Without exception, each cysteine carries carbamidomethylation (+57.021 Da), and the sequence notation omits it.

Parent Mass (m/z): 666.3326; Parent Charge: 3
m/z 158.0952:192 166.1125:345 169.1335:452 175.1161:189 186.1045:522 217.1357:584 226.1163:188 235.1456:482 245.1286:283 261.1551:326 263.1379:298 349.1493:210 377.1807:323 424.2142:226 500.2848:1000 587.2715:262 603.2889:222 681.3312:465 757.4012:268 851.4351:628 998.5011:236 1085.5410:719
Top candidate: VYNVPFTANAYGIYYNK [0.90]
Mods: none
Calculated mass: 1995.9731 Da
Mass error: +1.5 ppm
Matched intensity: 32%
Cleavages seen: 6 of 16
Taxon: Streptococcus pneumoniae
Observed mass: 1995.976 Da
Order not fixed by the main ion series: V1-Y2, V4-Y11, G12-I13, N16-K17
Peak assignments:
a2 235.1456
y2 261.1551
b3 377.1807
b2 263.1379
b2-18 245.1286
y6 757.4012
y4 587.2715
y3 424.2142
NAY internal 349.1493

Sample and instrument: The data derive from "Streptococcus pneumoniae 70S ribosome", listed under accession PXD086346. Derived from Streptococcus pneumoniae TIGR4. Sample details: strain: TIGR4; material: purified 70S ribosome; genotype: wild type; extract: in-gel trypsin digest, three gel slices. The digestion used trypsin. MS used: Q Exactive HF.